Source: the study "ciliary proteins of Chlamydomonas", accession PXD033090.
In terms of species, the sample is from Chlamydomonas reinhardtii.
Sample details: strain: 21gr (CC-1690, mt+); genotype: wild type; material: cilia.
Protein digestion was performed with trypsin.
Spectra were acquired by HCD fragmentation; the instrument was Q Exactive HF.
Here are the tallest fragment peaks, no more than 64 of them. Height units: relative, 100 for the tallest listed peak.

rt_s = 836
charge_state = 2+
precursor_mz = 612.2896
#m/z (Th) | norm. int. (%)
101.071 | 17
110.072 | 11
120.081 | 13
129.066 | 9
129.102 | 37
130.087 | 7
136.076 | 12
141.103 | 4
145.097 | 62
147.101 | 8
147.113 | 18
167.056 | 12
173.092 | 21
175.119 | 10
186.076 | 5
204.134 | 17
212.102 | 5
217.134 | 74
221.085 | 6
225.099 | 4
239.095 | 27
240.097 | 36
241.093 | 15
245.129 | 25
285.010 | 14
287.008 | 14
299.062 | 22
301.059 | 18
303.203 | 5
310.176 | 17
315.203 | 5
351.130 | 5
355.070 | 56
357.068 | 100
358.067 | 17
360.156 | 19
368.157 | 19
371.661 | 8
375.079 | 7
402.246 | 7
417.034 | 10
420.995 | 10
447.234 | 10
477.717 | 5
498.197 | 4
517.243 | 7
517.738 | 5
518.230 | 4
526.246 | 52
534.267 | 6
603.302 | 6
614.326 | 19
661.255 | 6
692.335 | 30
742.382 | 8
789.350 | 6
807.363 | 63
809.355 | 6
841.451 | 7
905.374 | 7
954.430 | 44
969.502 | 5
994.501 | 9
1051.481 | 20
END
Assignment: TAPFDGTSHYK (confidence 99%)
Calculated mass: 1222.5619 Da | Precursor error: +2.3 ppm | Bond coverage: 8 of 10 | Protein: Uncharacterized protein (CHLRE_14g613550v5, A0A2K3CXE3) | Species: Chlamydomonas reinhardtii | Measured neutral mass: 1222.565 Da | Peptide ends: one end was not made by the enzyme | Order taken from the database: T1-A2, G6-T7
Peak annotations:
y7	807.36
a2	145.10
y9++	526.25
y8	954.43
y1-H2O	129.10
y6	692.34
b2	173.09
y9	1051.48
internal PFD	360.16
y1	147.11
y2	310.18
immonium F	120.08
immonium Y	136.08
immonium H	110.07
y3	447.23
y1-NH3	130.09
y4-NH3	517.24
y7-H2O	789.35
y4	534.27
y8++	477.72